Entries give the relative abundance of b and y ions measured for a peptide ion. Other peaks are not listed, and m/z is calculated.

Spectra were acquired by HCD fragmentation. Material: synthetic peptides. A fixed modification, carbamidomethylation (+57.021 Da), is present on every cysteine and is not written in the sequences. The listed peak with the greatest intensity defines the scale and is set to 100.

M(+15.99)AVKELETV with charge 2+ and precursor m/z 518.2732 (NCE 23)
118.086 30 y(1)
219.080 19 b(2)
219.134 90 y(2)
318.148 17 b(3)
344.689 1 b(6)++
348.177 6 y(3)
409.210 16 b(7)++
446.243 5 b(4)
459.734 88 b(8)++
461.261 1 y(4)
575.286 4 b(5)
688.370 16 b(6)
718.398 17 y(6)
817.412 100 b(7)
888.504 5 y(8)
918.460 39 b(8)

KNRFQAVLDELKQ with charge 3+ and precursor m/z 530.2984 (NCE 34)
147.076 100 y(1)
273.661 3 b(4)++
275.171 48 y(2)
337.690 7 b(5)++
373.208 45 y(6)++
388.255 17 y(3)
399.246 3 b(3)
422.742 69 y(7)++
479.285 31 b(8)++
517.298 7 y(4)
536.799 93 b(9)++
546.315 7 b(4)
601.320 86 b(10)++
632.325 21 y(5)
657.862 34 b(11)++
674.373 14 b(5)
721.909 10 b(12)++
730.896 7 y(12)++
745.410 45 y(6)
844.479 24 y(7)
957.563 7 b(8)
1072.590 10 b(9)
1201.632 21 b(10)
1314.716 7 b(11)

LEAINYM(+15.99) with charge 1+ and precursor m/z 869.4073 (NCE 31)
166.053 40 y(1)
243.134 52 b(2)
314.171 100 b(3)
329.117 67 y(2)
427.255 12 b(4)
443.159 36 y(3)
541.298 6 b(5)
556.244 7 y(4)
704.361 7 b(6)

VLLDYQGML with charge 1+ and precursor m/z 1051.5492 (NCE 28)
213.160 90 b(2)
263.142 18 y(2)
326.244 33 b(3)
441.271 100 b(4)
448.222 78 y(4)
604.334 60 b(5)
611.286 36 y(5)
732.393 71 b(6)
789.414 70 b(7)
839.397 21 y(7)
920.455 46 b(8)

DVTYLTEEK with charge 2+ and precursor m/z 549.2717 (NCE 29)
147.113 5 y(1)
215.103 41 b(2)
276.155 11 y(2)
316.150 13 b(3)
405.198 7 y(3)
442.224 2 y(7)++
506.246 29 y(4)
619.330 48 y(5)
782.393 41 y(6)
883.441 100 y(7)

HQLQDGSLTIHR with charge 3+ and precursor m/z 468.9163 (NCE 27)
156.593 4 y(2)++
175.119 20 y(1)
213.135 5 y(3)++
254.137 8 b(4)++
263.658 15 y(4)++
266.125 19 b(2)
311.651 9 b(5)++
312.178 29 y(2)
320.200 13 y(5)++
340.162 5 b(6)++
363.716 5 y(6)++
379.209 13 b(3)
383.678 4 b(7)++
392.227 8 y(7)++
425.262 42 y(3)
440.220 3 b(8)++
449.741 2 y(8)++
490.743 5 b(9)++
507.267 12 b(4)
526.310 100 y(4)
570.312 6 y(10)++
615.815 2 b(11)++
622.294 10 b(5)
634.341 3 y(11)++
639.394 29 y(5)
679.316 18 b(6)
726.426 12 y(6)
766.348 37 b(7)
783.447 8 y(7)
879.432 7 b(8)
898.474 10 y(8)
980.480 2 b(9)
1026.533 2 y(9)

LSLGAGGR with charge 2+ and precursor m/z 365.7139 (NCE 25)
175.119 2 y(1)
201.123 30 b(2)
265.656 12 y(6)++
289.162 10 y(3)
360.199 16 y(4)
417.220 100 y(5)
530.305 72 y(6)
617.337 54 y(7)

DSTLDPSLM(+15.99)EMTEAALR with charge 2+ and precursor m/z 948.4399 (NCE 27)
175.119 5 y(1)
288.203 5 y(2)
304.114 14 b(3)
359.240 4 y(3)
417.198 6 b(4)
430.277 6 y(4)
532.225 13 b(5)
559.320 3 y(5)
660.367 6 y(6)
682.831 100 y(12)++
740.345 11 y(13)++
791.408 5 y(7)
829.394 3 b(8)
920.451 11 y(8)
1067.486 17 y(9)
1180.570 6 y(10)
1267.602 6 y(11)
1364.655 70 y(12)
1479.682 23 y(13)

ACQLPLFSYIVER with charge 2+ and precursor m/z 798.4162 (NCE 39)
175.119 17 y(1)
232.075 34 b(2)
304.162 2 y(2)
360.134 20 b(3)
403.230 4 y(3)
473.218 3 b(4)
516.314 4 y(4)
562.311 3 y(9)++
679.377 4 y(5)
766.409 10 y(6)
913.478 12 y(7)
1026.562 7 y(8)
1123.615 100 y(9)
1236.699 11 y(10)
1364.757 4 y(11)

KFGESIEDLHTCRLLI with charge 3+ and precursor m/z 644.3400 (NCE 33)
132.102 26 y(1)
245.186 14 y(2)
276.171 14 b(2)
456.758 42 y(7)++
513.300 44 y(8)++
514.371 10 y(4)
549.267 6 b(5)
570.813 12 y(9)++
578.785 8 b(10)++
635.335 18 y(10)++
662.351 10 b(6)
674.402 30 y(5)
691.877 8 y(11)++
735.393 16 y(12)++
775.449 100 y(6)
791.393 8 b(7)
799.914 6 y(13)++
828.425 54 y(14)++
901.959 36 y(15)++
906.420 38 b(8)
912.508 52 y(7)
1019.504 16 b(9)
1025.592 14 y(8)
1140.619 20 y(9)
1269.662 22 y(10)

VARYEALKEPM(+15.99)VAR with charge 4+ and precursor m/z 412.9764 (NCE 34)
171.113 8 b(2)
175.119 30 y(1)
246.156 32 y(2)
246.634 3 y(4)++
295.160 85 y(5)++
327.214 12 b(3)
345.224 44 y(3)
423.729 18 y(7)++
466.272 3 b(8)++
480.271 5 y(8)++
490.277 21 b(4)
492.260 38 y(4)
493.598 5 y(12)+++
515.789 6 y(9)++
517.277 45 y(13)+++
530.793 12 b(9)++
579.319 5 b(10)++
580.311 3 y(10)++
589.313 100 y(5)
619.320 17 b(5)
690.357 11 b(6)
718.355 27 y(6)
803.441 5 b(7)
846.450 8 y(7)

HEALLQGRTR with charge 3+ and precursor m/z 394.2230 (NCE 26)
267.109 18 b(2)
422.262 7 y(7)++
451.230 7 b(4)
457.780 71 y(8)++
522.301 100 y(9)++

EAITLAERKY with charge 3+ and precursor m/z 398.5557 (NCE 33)
182.081 7 y(1)
201.087 15 b(2)
310.176 4 y(2)
333.682 9 y(5)++
390.224 15 y(6)++
440.748 19 y(7)++
466.277 11 y(3)
497.290 2 y(8)++
595.320 20 y(4)
666.357 100 y(5)
779.441 42 y(6)
880.489 32 y(7)

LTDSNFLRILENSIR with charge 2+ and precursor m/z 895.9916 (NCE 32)
175.119 23 y(1)
489.278 15 y(4)
731.405 100 y(6)
844.489 8 y(7)
1302.705 8 b(11)